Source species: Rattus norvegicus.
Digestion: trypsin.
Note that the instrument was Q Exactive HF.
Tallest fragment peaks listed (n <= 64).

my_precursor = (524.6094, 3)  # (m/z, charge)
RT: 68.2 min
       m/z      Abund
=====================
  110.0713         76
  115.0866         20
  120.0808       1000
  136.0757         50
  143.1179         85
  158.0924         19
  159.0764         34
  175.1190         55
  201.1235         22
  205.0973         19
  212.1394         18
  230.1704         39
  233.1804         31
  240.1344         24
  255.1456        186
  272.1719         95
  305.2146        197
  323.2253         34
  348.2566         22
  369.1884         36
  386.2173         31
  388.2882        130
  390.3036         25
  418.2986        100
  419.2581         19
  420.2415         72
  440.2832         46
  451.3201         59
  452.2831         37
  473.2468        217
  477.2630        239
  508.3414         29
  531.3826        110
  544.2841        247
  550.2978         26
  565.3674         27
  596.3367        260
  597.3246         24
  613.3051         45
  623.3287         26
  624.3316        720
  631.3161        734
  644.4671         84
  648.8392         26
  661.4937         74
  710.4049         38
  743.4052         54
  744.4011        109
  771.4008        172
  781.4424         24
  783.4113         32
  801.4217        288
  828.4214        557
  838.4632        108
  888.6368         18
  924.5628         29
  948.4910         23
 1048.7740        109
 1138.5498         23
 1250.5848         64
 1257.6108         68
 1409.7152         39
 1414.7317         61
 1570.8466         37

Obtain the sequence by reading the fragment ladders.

Precursor m/z 524.6094, charge 3+, neutral mass 1570.806 Da.

Starting from water plus a proton (19.018), the y series reads from the C-terminus:
y1 175.1190: +156.1012 = R
y2 272.1719: +97.0529 = P
y3 386.2173: +114.0454 = N
y4 473.2468: +87.0295 = S
y5 544.2841: +71.0373 = A
y6 631.3161: +87.0320 = S
y7 744.4011: +113.0850 = L/I
y8 801.4217: +57.0206 = G
y9 948.4910: +147.0693 = F
MH+ minus the last y ion: 623.32 = an unassigned stretch

Reading the b ions from the N-terminus, with a proton (1.007) as the start:
b1 420.2415: +419.2342 = D with the terminal +304.21
b2 477.2630: +57.0215 = G
b3 624.3316: +147.0686 = F
b4 771.4008: +147.0692 = F
b5 828.4214: +57.0206 = G

So the match is (+304.21)-DGFFGLSASNPR, and its mass works out to 1570.806 Da. Caveat: nothing in these steps tells L from I.

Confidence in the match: 99%
Labelled peaks:
120.0808  immonium F
158.0924  y1-NH3
159.0764  internal SA
175.1190  y1
201.1235  internal LS
205.0973  internal GF
255.1456  y2-NH3
272.1719  y2
305.2146  whole tag
369.1884  y3-NH3
386.2173  y3
420.2415  b1
473.2468  y4
477.2630  b2
544.2841  y5
596.3367  a3
613.3051  y6-H2O
624.3316  b3
631.3161  y6
743.4052  a4
744.4011  y7
771.4008  b4
783.4113  y8-H2O
801.4217  y8
828.4214  b5
948.4910  y9